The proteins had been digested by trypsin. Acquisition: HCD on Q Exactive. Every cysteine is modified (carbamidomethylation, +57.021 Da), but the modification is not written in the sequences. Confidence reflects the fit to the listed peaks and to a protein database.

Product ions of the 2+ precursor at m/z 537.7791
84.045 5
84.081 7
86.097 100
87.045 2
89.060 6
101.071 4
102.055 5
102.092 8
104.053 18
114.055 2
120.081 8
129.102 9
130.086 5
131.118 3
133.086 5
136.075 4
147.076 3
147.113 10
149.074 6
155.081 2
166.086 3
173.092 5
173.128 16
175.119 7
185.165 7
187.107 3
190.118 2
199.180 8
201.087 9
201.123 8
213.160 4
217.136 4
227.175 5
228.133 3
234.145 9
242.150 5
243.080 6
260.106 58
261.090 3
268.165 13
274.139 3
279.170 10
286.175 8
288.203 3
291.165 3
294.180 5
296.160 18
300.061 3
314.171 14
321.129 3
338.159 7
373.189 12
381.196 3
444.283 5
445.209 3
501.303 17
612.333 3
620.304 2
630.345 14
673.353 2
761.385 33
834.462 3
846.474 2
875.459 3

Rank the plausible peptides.
(+42.01)-ASIMEGPLSK
ID confidence: confident

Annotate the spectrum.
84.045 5 imm E-H2O
84.081 7 imm K-NH3
86.097 100 imm L/I
87.045 2 ?
89.060 6 ?
101.071 4 ?
102.055 5 imm E
102.092 8 ?
104.053 18 imm M
114.055 2 b1
120.081 8 ?
129.102 9 y1-H2O
130.086 5 y1-NH3
131.118 3 ?
133.086 5 ?
136.075 4 ?
147.076 3 ?
147.113 10 y1
149.074 6 ?
155.081 2 int. GP
166.086 3 ?
173.092 5 a2
173.128 16 int. SI-CO
175.119 7 ?
185.165 7 ?
187.107 3 ?
190.118 2 ?
199.180 8 ?
201.087 9 b2
201.123 8 int. SI
213.160 4 ?
217.136 4 ?
227.175 5 ?
228.133 3 ?
234.145 9 y2
242.150 5 y5-H2O^2
243.080 6 int. ME-H2O
260.106 58 ?
261.090 3 int. ME
268.165 13 int. GPL
274.139 3 ?
279.170 10 ?
286.175 8 a3
288.203 3 ?
291.165 3 ?
294.180 5 ?
296.160 18 b3-H2O
300.061 3 ?
314.171 14 b3
321.129 3 ?
338.159 7 ?
373.189 12 ?
381.196 3 y7^2
444.283 5 y4
445.209 3 b4
501.303 17 y5
612.333 3 y6-H2O
620.304 2 ?
630.345 14 y6
673.353 2 ?
761.385 33 y7
834.462 3 ?
846.474 2 ?
875.459 3 ?

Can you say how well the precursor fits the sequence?
The m/z calculates to 537.7786, so the error is +0.9 ppm.